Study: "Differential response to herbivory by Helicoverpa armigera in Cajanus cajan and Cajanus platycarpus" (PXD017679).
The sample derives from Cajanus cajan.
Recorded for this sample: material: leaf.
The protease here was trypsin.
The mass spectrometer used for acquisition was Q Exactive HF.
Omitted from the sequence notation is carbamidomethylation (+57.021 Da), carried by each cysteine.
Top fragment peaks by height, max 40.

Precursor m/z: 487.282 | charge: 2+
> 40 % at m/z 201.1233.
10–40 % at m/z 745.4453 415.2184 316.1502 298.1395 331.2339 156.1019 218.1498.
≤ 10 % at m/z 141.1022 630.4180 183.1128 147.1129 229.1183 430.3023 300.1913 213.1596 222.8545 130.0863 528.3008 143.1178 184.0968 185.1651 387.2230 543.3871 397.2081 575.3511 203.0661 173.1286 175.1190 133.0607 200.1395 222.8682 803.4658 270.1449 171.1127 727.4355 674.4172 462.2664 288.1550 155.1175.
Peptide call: DIDSLVIAK 0.99
Mods: none | Molecular formula: C43H76N10O15 | Share of listed intensity explained: 74% | Backbone bonds with an ion: 7 of 8 | Protein's organism: Cajanus cajan | Measured neutral mass: 972.549 Da | Residues whose order the peaks leave open: D1-I2
Peaks accounted for: 201.1233 -> a2; 745.4453 -> y7; 415.2184 -> int(DSLV); 316.1502 -> a3; 331.2339 -> y3; 218.1498 -> y2; 630.4180 -> y6; 147.1129 -> y1; 229.1183 -> b2; 430.3023 -> y4; 300.1913 -> int(SLV); 213.1596 -> int(LV); 130.0863 -> y1-NH3; 185.1651 -> int(LV-CO); 543.3871 -> y5; 203.0661 -> int(DS); 200.1395 -> y2-H2O; 727.4355 -> y7-H2O